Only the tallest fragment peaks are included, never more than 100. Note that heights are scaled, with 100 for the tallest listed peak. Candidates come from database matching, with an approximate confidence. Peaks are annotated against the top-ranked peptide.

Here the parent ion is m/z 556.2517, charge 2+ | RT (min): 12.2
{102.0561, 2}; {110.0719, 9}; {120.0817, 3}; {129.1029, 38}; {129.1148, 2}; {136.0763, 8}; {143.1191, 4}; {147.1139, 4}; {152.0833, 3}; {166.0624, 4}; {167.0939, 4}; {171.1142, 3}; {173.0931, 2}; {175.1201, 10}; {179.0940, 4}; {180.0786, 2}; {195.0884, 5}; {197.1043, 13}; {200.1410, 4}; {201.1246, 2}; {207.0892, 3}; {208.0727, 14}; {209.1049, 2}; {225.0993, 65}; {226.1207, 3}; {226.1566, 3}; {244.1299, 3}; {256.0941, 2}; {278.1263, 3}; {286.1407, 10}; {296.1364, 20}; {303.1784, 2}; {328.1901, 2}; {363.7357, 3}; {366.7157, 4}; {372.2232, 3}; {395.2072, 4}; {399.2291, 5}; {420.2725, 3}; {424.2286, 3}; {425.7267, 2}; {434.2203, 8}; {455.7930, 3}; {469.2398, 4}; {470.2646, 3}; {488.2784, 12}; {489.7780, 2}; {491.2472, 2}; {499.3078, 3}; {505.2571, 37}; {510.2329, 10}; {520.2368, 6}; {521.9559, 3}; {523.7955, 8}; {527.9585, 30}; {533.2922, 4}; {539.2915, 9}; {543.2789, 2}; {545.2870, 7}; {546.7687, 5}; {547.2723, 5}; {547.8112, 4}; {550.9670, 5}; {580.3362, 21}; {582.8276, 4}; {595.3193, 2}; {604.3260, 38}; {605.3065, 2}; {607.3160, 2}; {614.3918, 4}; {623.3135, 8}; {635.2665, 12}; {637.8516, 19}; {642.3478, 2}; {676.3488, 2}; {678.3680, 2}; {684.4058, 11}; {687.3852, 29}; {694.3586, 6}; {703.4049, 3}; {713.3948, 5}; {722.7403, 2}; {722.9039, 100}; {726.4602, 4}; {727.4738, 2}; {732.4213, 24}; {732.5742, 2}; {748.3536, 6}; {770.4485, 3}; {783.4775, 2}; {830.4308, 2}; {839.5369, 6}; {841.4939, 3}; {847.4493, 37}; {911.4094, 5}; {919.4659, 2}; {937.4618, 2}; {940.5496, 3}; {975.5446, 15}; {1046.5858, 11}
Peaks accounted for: 175.12 is y1 +R, 520.24 is y4 +SEE, 635.27 is y5 +D, 748.35 is y6 +L, 911.41 is y7 +Y, 102.06 is a1, 173.09 is a2, 129.11 is immonium R, 136.08 is immonium Y
Plausible peptides:
1. EAYLDSEER 90%
Modified residues: none
Monoisotopic mass: 1110.4829 Da
Precursor error: +5.3 ppm
Intensity explained: 6%
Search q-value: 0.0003
From protein: Stage IV sporulation protein A (DEACI_2607, A0A8S0Y3G1)
Position in protein: 165-173
Observed mass: 1110.489 Da
Order not shown by the fragments: E1-A2, S6-E8
Further peaks fit a co-eluting peptide: SHAVDLAKDKVAMQR (3+, m/z 556.97): 225.10 is b2, 296.14 is b3, 303.18 is y2, 395.21 is b4, 434.22 is y3, 505.26 is y4, 510.23 is b5, 604.33 is y5, 623.31 is b6, 694.36 is b7, 732.42 is y6, 847.45 is y7, 975.54 is y8, 1046.59 is y9

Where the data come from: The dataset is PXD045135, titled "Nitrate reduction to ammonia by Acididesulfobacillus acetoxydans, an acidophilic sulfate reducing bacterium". The sample under study is from Acididesulfobacillus acetoxydans. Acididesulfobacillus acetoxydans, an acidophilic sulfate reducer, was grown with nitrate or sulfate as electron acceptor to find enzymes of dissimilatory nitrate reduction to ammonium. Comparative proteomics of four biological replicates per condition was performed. Sample conditions: strain: DSM 29876; material: cells; medium: anoxic basal medium with glycerol and yeast extract; time: mid-exponential phase; treatment: sulfate as electron acceptor (20 mM sulfate). Cleavage enzyme: trypsin. Instrument used: Orbitrap Exploris 480. Fragmentation used: HCD.